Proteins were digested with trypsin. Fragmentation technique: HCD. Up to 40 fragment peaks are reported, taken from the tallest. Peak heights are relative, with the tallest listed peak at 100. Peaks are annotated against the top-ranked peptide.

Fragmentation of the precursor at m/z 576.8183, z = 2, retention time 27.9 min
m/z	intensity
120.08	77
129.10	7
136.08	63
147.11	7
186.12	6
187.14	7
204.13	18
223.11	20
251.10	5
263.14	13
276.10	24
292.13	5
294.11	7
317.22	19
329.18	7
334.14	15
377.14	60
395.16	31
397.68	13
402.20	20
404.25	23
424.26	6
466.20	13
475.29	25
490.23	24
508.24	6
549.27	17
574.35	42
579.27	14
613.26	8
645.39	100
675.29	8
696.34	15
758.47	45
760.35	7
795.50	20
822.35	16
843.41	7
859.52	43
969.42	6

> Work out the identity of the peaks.
* 645.39 = y7
* 136.08 = immonium Y
* 377.14 = b3-H2O
* 758.47 = y8
* 859.52 = y9
* 574.35 = y6
* 395.16 = b3
* 475.29 = y5
* 276.10 = b2-H2O
* 490.23 = b4-H2O
* 404.25 = y4
* 317.22 = y3
* 204.13 = y2
* 579.27 = b5
* 129.10 = y1-H2O
* 294.11 = b2
* 147.11 = y1
* 329.18 = AVAS internal
* 508.24 = b4
* 186.12 = y2-H2O

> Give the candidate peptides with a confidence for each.
[+43.0058]-SYTIAVASLGK - 0.99

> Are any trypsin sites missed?
There are none.

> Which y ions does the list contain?
y1, y2, y3, y4, y5, y6, y7, y8 and y9.

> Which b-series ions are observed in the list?
b2, b3, b4 and b5.

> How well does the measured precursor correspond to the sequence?
That is an error of +3.0 ppm, since the calculated m/z is 576.8166.